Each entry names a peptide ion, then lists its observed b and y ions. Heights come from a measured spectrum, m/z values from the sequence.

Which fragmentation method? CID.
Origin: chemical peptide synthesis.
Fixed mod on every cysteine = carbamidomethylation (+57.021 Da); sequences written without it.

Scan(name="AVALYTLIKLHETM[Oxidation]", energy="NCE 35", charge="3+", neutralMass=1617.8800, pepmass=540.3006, mzs=np.array([171.11, 242.15, 632.83, 689.38, 724.89]), intensities=np.array([300, 100, 400, 400, 9999]), ann=["b2", "b3", "y10(2+)", "y11(2+)", "y12(2+)"])

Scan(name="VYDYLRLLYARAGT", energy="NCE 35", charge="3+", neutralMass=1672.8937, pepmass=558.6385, mzs=np.array([263.14, 319.67, 376.21, 378.17, 404.23, 405.71, 432.75, 462.25, 475.26, 510.80, 518.79, 541.23, 567.34, 600.33, 635.85, 638.33, 648.87, 654.31, 706.39, 713.90, 749.41, 751.41, 777.92, 787.92, 810.41, 864.49, 923.50, 1036.58]), intensities=np.array([1111, 333, 111, 666, 222, 555, 111, 1111, 1111, 778, 2778, 1777, 1111, 1000, 111, 3889, 2221, 111, 9999, 333, 333, 333, 889, 1777, 222, 222, 778, 333]), ann=["b2", "y6(2+)", "y7(2+)", "b3", "y4", "b6(2+)", "y8(2+)", "b7(2+)", "y5", "y9(2+)", "b8(2+)", "b4", "y10(2+)", "b9(2+)", "b10(2+)", "y6", "y11(2+)", "b5", "y12(2+)", "b11(2+)", "b12(2+)", "y7", "b13(2+)", "y13(2+)", "b6", "y8", "b7", "b8"])

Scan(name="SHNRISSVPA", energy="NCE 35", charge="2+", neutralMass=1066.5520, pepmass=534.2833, mzs=np.array([187.11, 225.10, 286.18, 391.70, 441.23, 489.76, 490.77, 495.24, 608.33, 695.36, 782.39, 843.47, 881.46]), intensities=np.array([3200, 200, 100, 300, 2700, 1000, 600, 100, 300, 100, 200, 500, 9999]), ann=["y2", "b2", "y3", "b7(2+)", "b8(2+)", "b9(2+)", "y9(2+)", "b4", "b5", "b6", "b7", "y8", "b8"])

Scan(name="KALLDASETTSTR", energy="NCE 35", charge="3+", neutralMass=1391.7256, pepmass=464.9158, mzs=np.array([232.63, 276.17, 283.15, 350.21, 363.20, 391.19, 414.73, 426.31, 484.22, 515.77, 541.33, 565.29, 612.37, 632.82, 699.40, 828.45]), intensities=np.array([909, 1817, 2727, 909, 6362, 909, 3635, 1817, 909, 5454, 1817, 5454, 1817, 9999, 909, 2727]), ann=["y4(2+)", "y2", "y5(2+)", "b7(2+)", "y3", "y7(2+)", "b8(2+)", "b4", "y9(2+)", "b10(2+)", "b5", "y5", "b6", "y12(2+)", "b7", "b8"])

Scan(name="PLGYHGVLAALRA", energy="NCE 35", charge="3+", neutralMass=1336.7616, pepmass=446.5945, mzs=np.array([211.14, 246.16, 251.16, 268.17, 284.65, 307.70, 313.16, 357.24, 359.24, 362.69, 419.23, 430.28, 431.23, 454.28, 490.27, 501.31, 535.81, 546.81, 564.32, 568.29, 614.40, 620.86, 624.86, 625.31, 713.47, 724.38, 770.49, 837.46]), intensities=np.array([2300, 300, 200, 200, 1600, 500, 3798, 300, 2300, 7597, 6601, 6298, 3701, 1000, 300, 5898, 200, 500, 9999, 1000, 6000, 5497, 200, 900, 600, 1200, 1100, 300]), ann=["b2", "y2", "y5(2+)", "b3", "b5(2+)", "y6(2+)", "b6(2+)", "y7(2+)", "y3", "b7(2+)", "b8(2+)", "y4", "b4", "y9(2+)", "b10(2+)", "y5", "y10(2+)", "b11(2+)", "y11(2+)", "b5", "y6", "y12(2+)", "b12(2+)", "b6", "y7", "b7", "y8", "b8"])

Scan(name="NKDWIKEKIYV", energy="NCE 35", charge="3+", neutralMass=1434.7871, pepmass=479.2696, mzs=np.array([243.15, 272.63, 281.15, 326.19, 329.17, 358.17, 390.24, 393.22, 394.23, 446.78, 457.74, 522.33, 539.82, 544.25, 578.33, 597.33, 651.37, 657.34, 659.86, 661.38, 779.47, 785.43, 914.47, 1078.63]), intensities=np.array([1372, 784, 4118, 196, 392, 3725, 4314, 784, 588, 9999, 2549, 3137, 7450, 2744, 6274, 6664, 8822, 3530, 6078, 8036, 3530, 392, 392, 392]), ann=["b2", "b4(2+)", "y2", "y5(2+)", "b5(2+)", "b3", "y6(2+)", "b6(2+)", "y3", "y7(2+)", "b7(2+)", "y4", "y8(2+)", "b4", "b9(2+)", "y9(2+)", "y5", "b5", "b10(2+)", "y10(2+)", "y6", "b6", "b7", "y8"])

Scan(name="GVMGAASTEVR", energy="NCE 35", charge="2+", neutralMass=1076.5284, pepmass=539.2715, mzs=np.array([175.12, 274.19, 288.14, 345.16, 403.23, 416.20, 461.23, 487.23, 504.28, 510.76, 574.27, 591.31, 662.35, 675.31, 733.38, 790.41, 804.36, 903.42, 921.45]), intensities=np.array([500, 500, 400, 200, 600, 1100, 3100, 1700, 1000, 9999, 600, 1899, 2199, 300, 600, 1700, 300, 700, 500]), ann=["y1", "y2", "b3", "b4", "y3", "b5", "y9(2+)", "b6", "y4", "y10(2+)", "b7", "y5", "y6", "b8", "y7", "y8", "b9", "b10", "y9"])

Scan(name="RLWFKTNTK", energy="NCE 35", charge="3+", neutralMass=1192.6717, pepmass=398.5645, mzs=np.array([147.11, 228.64, 232.13, 248.16, 270.19, 296.18, 362.20, 366.22, 369.71, 416.75, 456.27, 463.25, 473.77, 519.29, 524.29, 591.35, 603.34, 731.44, 738.41]), intensities=np.array([3684, 1053, 2106, 1053, 3156, 1053, 3156, 2632, 3156, 1578, 5790, 9472, 3156, 526, 4736, 3156, 9999, 1578, 1053]), ann=["y1", "b3(2+)", "y4(2+)", "y2", "b2", "y5(2+)", "y3", "b5(2+)", "y6(2+)", "b6(2+)", "b3", "y4", "b7(2+)", "y8(2+)", "b8(2+)", "y5", "b4", "b5", "y6"])

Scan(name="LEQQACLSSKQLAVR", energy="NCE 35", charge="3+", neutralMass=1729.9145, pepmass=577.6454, mzs=np.array([243.13, 345.22, 371.19, 401.25, 444.77, 458.31, 499.25, 501.31, 570.29, 581.32, 586.37, 616.84, 637.31, 680.87, 693.86, 744.90, 801.49, 809.42, 843.40, 888.53]), intensities=np.array([800, 400, 300, 200, 600, 300, 200, 200, 100, 200, 300, 1999, 200, 2700, 300, 9999, 200, 1300, 100, 100]), ann=["b2", "y3", "b3", "y7(2+)", "y8(2+)", "y4", "b4", "y9(2+)", "b5", "y10(2+)", "y5", "y11(2+)", "b11(2+)", "y12(2+)", "b12(2+)", "y13(2+)", "y7", "y14(2+)", "b7", "y8"])

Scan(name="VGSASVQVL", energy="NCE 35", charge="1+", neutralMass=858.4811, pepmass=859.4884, mzs=np.array([315.17, 359.23, 402.20, 458.30, 501.27, 545.33, 616.37, 629.33, 703.40, 728.39]), intensities=np.array([200, 300, 200, 200, 600, 200, 200, 1800, 100, 9999]), ann=["b4", "y3", "b5", "y4", "b6", "y5", "y6", "b7", "y7", "b8"])

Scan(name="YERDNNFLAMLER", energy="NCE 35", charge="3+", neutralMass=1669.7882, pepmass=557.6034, mzs=np.array([175.12, 274.65, 293.11, 304.16, 310.17, 366.71, 396.67, 417.25, 440.24, 449.21, 470.20, 497.26, 526.74, 548.29, 562.26, 619.32, 627.78, 678.28, 684.32, 689.85, 732.41, 748.85, 792.33, 879.48, 939.40, 1052.48, 1123.52]), intensities=np.array([200, 200, 200, 700, 500, 800, 300, 1899, 400, 200, 3501, 300, 5497, 4499, 300, 9999, 1100, 100, 600, 100, 3999, 300, 400, 200, 1000, 200, 200]), ann=["y1", "y4(2+)", "b2", "y2", "y5(2+)", "y6(2+)", "b6(2+)", "y3", "y7(2+)", "b3", "b7(2+)", "y8(2+)", "b8(2+)", "y4", "b9(2+)", "y5", "b10(2+)", "b5", "b11(2+)", "y11(2+)", "y6", "b12(2+)", "b6", "y7", "b7", "b8", "b9"])

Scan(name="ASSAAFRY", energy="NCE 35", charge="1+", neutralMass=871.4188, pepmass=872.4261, mzs=np.array([317.15, 338.18, 388.18, 485.25, 535.25, 556.29, 627.32, 691.35, 714.36, 801.39]), intensities=np.array([300, 400, 900, 500, 1100, 700, 1000, 9999, 1400, 400]), ann=["b4", "y2", "b5", "y3", "b6", "y4", "y5", "b7", "y6", "y7"])

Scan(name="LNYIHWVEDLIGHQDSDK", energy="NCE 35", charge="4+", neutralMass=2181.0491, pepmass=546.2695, mzs=np.array([228.13, 349.17, 391.20, 393.67, 414.21, 450.21, 506.76, 514.58, 528.27, 530.94, 560.27, 564.27, 585.78, 592.26, 597.96, 628.79, 641.34, 652.31, 679.32, 690.33, 727.38, 771.37, 786.34, 839.89]), intensities=np.array([600, 200, 200, 300, 100, 700, 400, 200, 600, 100, 1200, 600, 100, 100, 1100, 600, 200, 9999, 800, 5097, 200, 500, 200, 400]), ann=["b2", "y3", "b3", "y7(2+)", "b6(2+)", "y8(2+)", "y9(2+)", "y13(3+)", "b8(2+)", "b13(3+)", "y14(3+)", "y10(2+)", "b9(2+)", "y5", "y15(3+)", "y11(2+)", "b5", "y16(3+)", "b17(3+)", "y17(3+)", "b12(2+)", "y13(2+)", "y7", "y14(2+)"])

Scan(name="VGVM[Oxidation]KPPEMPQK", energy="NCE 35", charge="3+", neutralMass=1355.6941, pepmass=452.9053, mzs=np.array([157.10, 256.17, 372.22, 403.20, 413.71, 427.73, 477.76, 493.25, 503.26, 551.28, 600.81, 605.80, 629.32, 729.36, 826.41]), intensities=np.array([400, 200, 300, 200, 400, 300, 600, 200, 400, 3501, 2700, 300, 9999, 200, 700]), ann=["b2", "b3", "y3", "b4", "y7(2+)", "b8(2+)", "y8(2+)", "b9(2+)", "y4", "y9(2+)", "y10(2+)", "b11(2+)", "y11(2+)", "y6", "y7"])